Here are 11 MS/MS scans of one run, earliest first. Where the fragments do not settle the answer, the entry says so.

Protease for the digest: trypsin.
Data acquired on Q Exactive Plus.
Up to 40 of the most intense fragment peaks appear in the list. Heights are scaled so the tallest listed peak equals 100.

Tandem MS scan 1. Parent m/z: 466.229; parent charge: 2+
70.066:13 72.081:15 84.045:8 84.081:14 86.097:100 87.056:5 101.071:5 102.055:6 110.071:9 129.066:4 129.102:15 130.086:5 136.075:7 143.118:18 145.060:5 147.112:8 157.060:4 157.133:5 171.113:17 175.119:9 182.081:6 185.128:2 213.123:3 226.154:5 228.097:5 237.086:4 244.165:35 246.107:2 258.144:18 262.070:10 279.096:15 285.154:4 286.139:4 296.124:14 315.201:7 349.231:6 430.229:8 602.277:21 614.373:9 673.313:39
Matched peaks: 147.112 [y1 +K], 244.165 [y2 +P], 315.201 [y3 +A], 430.229 [y4 +D], 602.277 [y6 +GD], 673.313 [y7 +A], 145.060 [b2 +SG], 258.144 [b3 +L], 129.102 [y1-H2O], 130.086 [y1-NH3], 226.154 [y2-H2O], 101.071 [int. AG-CO], 129.066 [int. AG], 143.118 [int. GL-CO], 157.133 [int. LA-CO], 171.113 [int. GL], 185.128 [int. LA], 70.066 [Imm-P], 84.081 [Imm-K-NH3], 86.097 [Imm-L/I]
Proposed sequence: SGLAGDDAPK picked at isotope +1, probability 0.90
Modifications: none | Calculated monoisotopic mass: 929.4454 Da | Observed mass: 930.443 Da (M+1 peak)

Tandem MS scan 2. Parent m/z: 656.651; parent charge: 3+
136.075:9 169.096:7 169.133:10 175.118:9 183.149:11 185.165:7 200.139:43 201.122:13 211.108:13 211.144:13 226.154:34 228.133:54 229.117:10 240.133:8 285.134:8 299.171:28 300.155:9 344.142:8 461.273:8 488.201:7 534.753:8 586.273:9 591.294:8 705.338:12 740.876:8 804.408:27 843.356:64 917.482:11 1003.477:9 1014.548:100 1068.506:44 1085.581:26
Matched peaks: 175.118 [y1 +R], 586.273 [y5], 843.356 [y7 +PC(cam)], 1068.506 [y9 +PK], 534.753 [y9 2+], 591.294 [y10 2+ +L], 740.876 [y13 2+ +VEA], 488.201 [b5], 285.134 [y5-NH3 2+], 300.155 [int. VEA], 344.142 [int. DDL]
Proposed sequence: SGDDLVEALPKPC(cam)PGC(cam)PR, probability 0.90
Modifications: carbamidomethylation on C13 and carbamidomethylation on C16 | Calculated monoisotopic mass: 1966.9241 Da | Observed mass: 1966.931 Da | Peptide ends: one end was not made by the enzyme

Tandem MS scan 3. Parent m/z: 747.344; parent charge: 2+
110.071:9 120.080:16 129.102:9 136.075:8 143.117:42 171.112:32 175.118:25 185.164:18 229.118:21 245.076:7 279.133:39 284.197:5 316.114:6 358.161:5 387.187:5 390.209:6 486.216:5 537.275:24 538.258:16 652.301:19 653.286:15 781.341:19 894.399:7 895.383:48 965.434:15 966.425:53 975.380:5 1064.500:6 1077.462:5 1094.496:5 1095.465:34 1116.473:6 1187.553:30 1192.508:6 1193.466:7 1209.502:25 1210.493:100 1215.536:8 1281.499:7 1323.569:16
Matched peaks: 175.118 [y1 +R], 390.209 [y3 +TN], 537.275 [y4 +F], 652.301 [y5 +D], 781.341 [y6 +Q(deam)], 895.383 [y7 +N], 966.425 [y8 +A], 1095.465 [y9 +E], 1210.493 [y10 +D], 1323.569 [y11 +I], 171.112 [b2 +GL], 284.197 [b3 +I], 1077.462 [y9-H2O], 1193.466 [y10-NH3], 653.286 [y11-H2O 2+], 143.117 [a2], 229.118 [int. ID], 245.076 [int. DE], 316.114 [int. DEA], 358.161 [int. IDE], 120.080 [Imm-F]
Proposed sequence: GLIDEANQ(deam)DFTNR, probability 0.80; else GLIDEANQDFTN(deam)R, probability 0.10
The site of the modification is ambiguous.
Observed mass: 1492.673 Da

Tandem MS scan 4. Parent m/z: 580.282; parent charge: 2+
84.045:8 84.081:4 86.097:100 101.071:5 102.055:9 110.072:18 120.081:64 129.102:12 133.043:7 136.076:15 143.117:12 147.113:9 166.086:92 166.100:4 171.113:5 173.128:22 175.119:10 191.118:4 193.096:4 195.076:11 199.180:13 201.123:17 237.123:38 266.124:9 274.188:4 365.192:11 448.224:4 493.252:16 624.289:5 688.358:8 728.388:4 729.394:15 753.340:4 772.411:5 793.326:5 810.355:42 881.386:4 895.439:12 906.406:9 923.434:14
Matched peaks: 166.086 [y1 +F], 237.123 [y2 +A], 365.192 [b3 +LNH], 493.252 [b4 +Q], 624.289 [b5 +M], 753.340 [b6 +E], 810.355 [b7 +G], 923.434 [b8 +L], 793.326 [b7-NH3], 906.406 [b8-NH3], 895.439 [a8], 143.117 [int. GL-CO], 171.113 [int. GL], 266.124 [int. HQ], 84.045 [Imm-E-H2O], 86.097 [Imm-L/I], 101.071 [Imm-Q], 102.055 [Imm-E], 110.072 [Imm-H], 120.081 [Imm-F]
Proposed sequence: LNHQMEGLAF, probability 0.99
Modifications: none | Calculated monoisotopic mass: 1158.5492 Da | Observed mass: 1158.549 Da | Peptide ends: one end was not made by the enzyme

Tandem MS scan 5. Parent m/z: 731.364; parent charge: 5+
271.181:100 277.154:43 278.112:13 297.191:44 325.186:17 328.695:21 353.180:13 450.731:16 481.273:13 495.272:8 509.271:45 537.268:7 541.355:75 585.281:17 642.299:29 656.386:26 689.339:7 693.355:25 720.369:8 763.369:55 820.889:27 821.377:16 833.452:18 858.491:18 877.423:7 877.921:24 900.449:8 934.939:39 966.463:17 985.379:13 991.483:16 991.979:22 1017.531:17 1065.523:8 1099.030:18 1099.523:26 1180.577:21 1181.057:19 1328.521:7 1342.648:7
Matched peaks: 541.355 [y4], 271.181 [y4 2+], 656.386 [y5 +D], 328.695 [y5 2+], 900.449 [y7 +ED], 450.731 [y7 2+], 585.281 [y10 2+ +PGD], 642.299 [y12 2+ +GG], 763.369 [y15 2+ +GGK], 820.889 [y16 2+ +N(deam)], 877.423 [y17 2+ +L], 934.939 [y18 2+ +D], 991.483 [y19 2+ +L], 1099.030 [y21 2+ +NT], 1342.648 [y25 2+], 277.154 [b2 +YL], 720.369 [b13-NH3 2+], 278.112 [int. YN], 297.191 [int. PAK], 325.186 [int. PNL], 353.180 [int. PSPA], 481.273 [int. PSPAK], 509.271 [int. PAKPD], 537.268 [int. PDPNL], 991.979 [y19 2+ isotope], 1099.523 [y21 2+ isotope]
Proposed sequence: YLPSPAKPDPNLYNTLDLN(deam)GGKGGPGDEDDPLRR, probability 0.90
Modifications: deamidation on N19 | Calculated monoisotopic mass: 3651.7805 Da | Observed mass: 3651.784 Da

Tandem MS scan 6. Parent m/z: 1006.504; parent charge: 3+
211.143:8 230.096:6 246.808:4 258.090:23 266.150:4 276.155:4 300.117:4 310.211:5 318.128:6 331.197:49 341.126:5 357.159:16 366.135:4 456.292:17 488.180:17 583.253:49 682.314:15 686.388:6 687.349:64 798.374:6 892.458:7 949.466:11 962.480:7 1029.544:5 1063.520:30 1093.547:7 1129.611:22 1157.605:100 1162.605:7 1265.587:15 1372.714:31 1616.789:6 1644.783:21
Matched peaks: 331.197 [y3 +PSK], 687.349 [y6 +PC(cam)V], 962.480 [y8 +FQ], 1063.520 [y9 +T], 1162.605 [y10 +V], 1372.714 [y12 +PL], 456.292 [b4], 1029.544 [b10], 1157.605 [b11 +Q], 1644.783 [b15], 798.374 [y7-NH3], 1129.611 [a11], 1616.789 [a15], 211.143 [int. PL], 230.096 [int. PC(cam)-CO], 258.090 [int. PC(cam)], 310.211 [int. PLV], 357.159 [int. PC(cam)V], 488.180 [int. PC(cam)TE], 686.388 [int. PLVTFQ]
Proposed sequence: SVLRPSQFGGQPC(cam)TEPLVTFQPC(cam)VPSK picked at isotope +1, probability 0.90
Modifications: carbamidomethylation on C13 and carbamidomethylation on C23 | Calculated monoisotopic mass: 3015.4946 Da | Observed mass: 3016.490 Da (M+1 peak)

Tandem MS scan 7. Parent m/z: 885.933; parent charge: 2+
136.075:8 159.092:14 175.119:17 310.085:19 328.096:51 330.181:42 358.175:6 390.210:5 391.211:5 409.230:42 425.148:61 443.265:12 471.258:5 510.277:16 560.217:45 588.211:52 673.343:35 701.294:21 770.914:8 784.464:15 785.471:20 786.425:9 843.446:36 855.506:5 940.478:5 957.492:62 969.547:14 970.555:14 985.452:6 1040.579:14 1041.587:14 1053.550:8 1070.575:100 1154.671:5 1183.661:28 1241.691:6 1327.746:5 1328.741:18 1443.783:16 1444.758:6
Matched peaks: 175.119 [y1 +R], 409.230 [y3 +PH], 510.277 [y4 +T], 673.343 [y5 +Y], 786.425 [y6 +I], 843.446 [y7 +G], 957.492 [y8 +N], 1070.575 [y9 +L], 1183.661 [y10 +I], 1443.783 [y12 +PY], 770.914 [y13 2+ +P], 328.096 [b3 +C(pyrocam)SP], 425.148 [b4 +P], 588.211 [b5 +Y], 701.294 [b6 +I], 985.452 [b9 +LNG], 1053.550 [y9-NH3], 310.085 [b3-H2O], 560.217 [a5], 358.175 [int. PPY], 471.258 [int. PPYI], 136.075 [Imm-Y]
Proposed sequence: C(pyrocam)SPPYILNGIYTPHR, probability 0.75
Observed mass: 1769.851 Da

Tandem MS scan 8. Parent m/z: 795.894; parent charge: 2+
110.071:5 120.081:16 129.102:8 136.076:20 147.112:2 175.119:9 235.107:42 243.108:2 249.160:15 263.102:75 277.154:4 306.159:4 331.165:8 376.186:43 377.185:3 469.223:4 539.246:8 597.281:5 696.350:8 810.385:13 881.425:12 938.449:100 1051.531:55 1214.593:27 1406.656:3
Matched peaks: 175.119 [y1 +R], 306.159 [y2 +M], 469.223 [y3 +Y], 597.281 [y4 +Q], 696.350 [y5 +V], 810.385 [y6 +N], 881.425 [y7 +A], 938.449 [y8 +G], 1051.531 [y9 +L], 1214.593 [y10 +Y], 263.102 [b2 +DF], 376.186 [b3 +L], 539.246 [b4 +Y], 235.107 [a2], 243.108 [int. GAN], 249.160 [int. LY-CO], 277.154 [int. LY], 120.081 [Imm-F], 136.076 [Imm-Y]
Proposed sequence: DFLYLGANVQYMR picked at isotope +1, probability 0.99
Modifications: none | Calculated monoisotopic mass: 1588.7708 Da | Observed mass: 1589.773 Da (M+1 peak)

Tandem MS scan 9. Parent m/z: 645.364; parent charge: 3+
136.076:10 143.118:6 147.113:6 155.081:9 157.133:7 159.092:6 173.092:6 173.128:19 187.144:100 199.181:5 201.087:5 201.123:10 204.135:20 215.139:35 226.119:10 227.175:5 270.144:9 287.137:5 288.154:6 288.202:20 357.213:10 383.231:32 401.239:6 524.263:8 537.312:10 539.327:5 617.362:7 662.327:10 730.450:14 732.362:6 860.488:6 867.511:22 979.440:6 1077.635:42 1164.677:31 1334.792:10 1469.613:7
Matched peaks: 288.202 [y2 +LR], 617.362 [y5 +VTE], 730.450 [y6 +I], 867.511 [y7 +H], 1077.635 [y9 +PL], 539.327 [y9 2+], 1164.677 [y10 +S], 1334.792 [y12 +GL], 860.488 [y16 2+], 215.139 [b2 +TL], 357.213 [y6-NH3 2+], 187.144 [a2], 173.092 [int. AE-CO], 173.128 [int. LS-CO], 201.087 [int. AE], 201.123 [int. LS]
Proposed sequence: TLAENAGLSPLHIVTELR, probability 0.90
Modifications: none | Calculated monoisotopic mass: 1933.0633 Da | Observed mass: 1933.070 Da | Peptide ends: one end was not made by the enzyme

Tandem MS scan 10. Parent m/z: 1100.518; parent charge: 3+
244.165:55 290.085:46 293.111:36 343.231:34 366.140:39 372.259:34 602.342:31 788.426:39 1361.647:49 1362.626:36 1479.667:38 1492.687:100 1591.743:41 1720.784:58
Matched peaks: 244.165 [y2 +PK], 372.259 [y3 +K], 602.342 [y5 +TE], 788.426 [y6 +W], 1361.647 [y11], 1492.687 [y12 +M], 1591.743 [y13 +V], 1720.784 [y14 +E], 293.111 [b2 +YE]
Proposed sequence: YEC(cam)N(deam)KPLELFGQVEVMC(cam)ENGIWTEKPK, probability 0.70; else YEC(cam)NKPLELFGQ(deam)VEVMC(cam)ENGIWTEKPK, probability 0.10; else YEC(cam)NKPLELFGQVEVMC(cam)ENGIWTEKPK picked at isotope +1, probability 0.10
The 1 Da shift has two readings: isotope or deamidation.
Observed mass: 3298.532 Da

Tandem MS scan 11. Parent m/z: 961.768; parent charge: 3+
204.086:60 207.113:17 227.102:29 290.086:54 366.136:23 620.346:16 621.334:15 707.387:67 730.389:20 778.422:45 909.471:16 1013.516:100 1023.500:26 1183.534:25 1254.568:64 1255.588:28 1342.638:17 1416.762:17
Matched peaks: 620.346 [y5], 707.387 [y6 +S], 778.422 [y7 +A], 909.471 [y8 +M], 1023.500 [y9 +N], 1183.534 [y10 +C(cam)], 1254.568 [y11 +A]
Proposed sequence: YDKLEDEC(cam)QISFVAC(cam)NMASGFLQR picked at isotope +2, probability 0.65; else YDKLEDEC(cam)Q(deam)ISFVAC(cam)NMASGFLQR picked at isotope +1, probability 0.25
The 1 Da shift has two readings: isotope or deamidation.
Observed mass: 2882.282 Da (M+2 peak)